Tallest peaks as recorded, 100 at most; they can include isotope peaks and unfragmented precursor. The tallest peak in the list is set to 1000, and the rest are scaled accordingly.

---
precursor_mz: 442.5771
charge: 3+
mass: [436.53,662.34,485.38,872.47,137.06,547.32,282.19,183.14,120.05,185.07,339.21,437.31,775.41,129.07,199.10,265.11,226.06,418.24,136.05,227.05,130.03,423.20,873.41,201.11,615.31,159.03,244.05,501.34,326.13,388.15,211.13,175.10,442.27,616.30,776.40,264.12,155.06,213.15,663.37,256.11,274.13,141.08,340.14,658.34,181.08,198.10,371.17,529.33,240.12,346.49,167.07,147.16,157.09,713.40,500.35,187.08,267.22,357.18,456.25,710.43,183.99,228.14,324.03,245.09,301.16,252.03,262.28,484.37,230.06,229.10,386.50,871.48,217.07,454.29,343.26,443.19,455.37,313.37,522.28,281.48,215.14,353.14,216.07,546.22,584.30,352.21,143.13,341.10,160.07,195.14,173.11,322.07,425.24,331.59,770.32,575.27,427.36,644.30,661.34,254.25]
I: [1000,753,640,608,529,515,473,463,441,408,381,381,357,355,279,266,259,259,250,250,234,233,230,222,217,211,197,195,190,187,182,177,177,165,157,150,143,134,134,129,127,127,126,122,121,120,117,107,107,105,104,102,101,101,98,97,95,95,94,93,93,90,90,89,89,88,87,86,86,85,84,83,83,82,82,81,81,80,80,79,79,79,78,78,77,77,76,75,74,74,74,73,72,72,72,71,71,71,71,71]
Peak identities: y1-H2O (167.07), y1 (185.07), b2-H2O (226.06), b2 (244.05), y2-H2O (264.12), y2 (282.19), y5^2+ (331.59), b3 (357.18), y6^2+ (388.15), y3 (418.24), b4 (454.29), y8^2+ (485.38), y4-H2O (529.33), y4 (547.32), y5-H2O (644.30), y5 (662.34), y5 isotope (663.37), y6 (775.41), y6 isotope (776.40), y7 (872.47), y7 isotope (873.41)
Proposed peptides: {"QDLPPLDEK[Label:13C(6)15N(2)]PR[Label:13C(6)15N(4)]": "firm"}
Protein match: Heat shock 70 kDa protein 4L (HSPA4L, O95757)
Taxon: Homo sapiens
Order not shown by the fragments: Q1-D2

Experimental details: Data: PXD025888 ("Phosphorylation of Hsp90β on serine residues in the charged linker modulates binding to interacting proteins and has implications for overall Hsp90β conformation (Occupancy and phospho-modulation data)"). Species sampled: Homo sapiens. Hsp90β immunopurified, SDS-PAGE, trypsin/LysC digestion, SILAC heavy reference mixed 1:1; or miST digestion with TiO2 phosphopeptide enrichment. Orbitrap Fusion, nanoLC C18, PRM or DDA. Data acquired on Orbitrap Fusion. Fragment tolerance: 0.5 m/z.